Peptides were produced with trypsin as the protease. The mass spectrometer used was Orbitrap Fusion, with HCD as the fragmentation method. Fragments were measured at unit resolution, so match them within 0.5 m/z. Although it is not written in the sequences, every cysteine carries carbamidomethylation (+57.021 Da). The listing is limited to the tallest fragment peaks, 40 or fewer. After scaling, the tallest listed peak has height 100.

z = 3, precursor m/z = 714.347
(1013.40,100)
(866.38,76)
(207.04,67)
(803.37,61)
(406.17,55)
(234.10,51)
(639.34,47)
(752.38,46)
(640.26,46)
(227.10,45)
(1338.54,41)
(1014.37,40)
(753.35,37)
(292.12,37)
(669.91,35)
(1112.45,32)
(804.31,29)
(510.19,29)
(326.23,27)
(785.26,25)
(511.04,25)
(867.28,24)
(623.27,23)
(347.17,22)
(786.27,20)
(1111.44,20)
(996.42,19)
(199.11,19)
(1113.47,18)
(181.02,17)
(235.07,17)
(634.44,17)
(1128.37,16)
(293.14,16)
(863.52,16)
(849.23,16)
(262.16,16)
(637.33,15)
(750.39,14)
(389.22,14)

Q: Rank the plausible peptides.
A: SFYQNYPEVFNLEYISK
Match probability: 0.99
Lower-ranked matches: none close

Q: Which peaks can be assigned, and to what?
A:
207.04	a2
234.10	y2
347.17	y3
510.19	y4
623.27	b5-NH3
639.34	y5
669.91	y11^2+
752.38	y6
785.26	b6-H2O
803.37	b6
804.31	b6 iso1
863.52	y14-H2O^2+
866.38	y7
867.28	y7 iso1
996.42	y8-NH3
1013.40	y8
1014.37	y8 iso1
1111.44	b9-NH3
1112.45	y9
1113.47	y9 iso1
1128.37	b9
1338.54	y11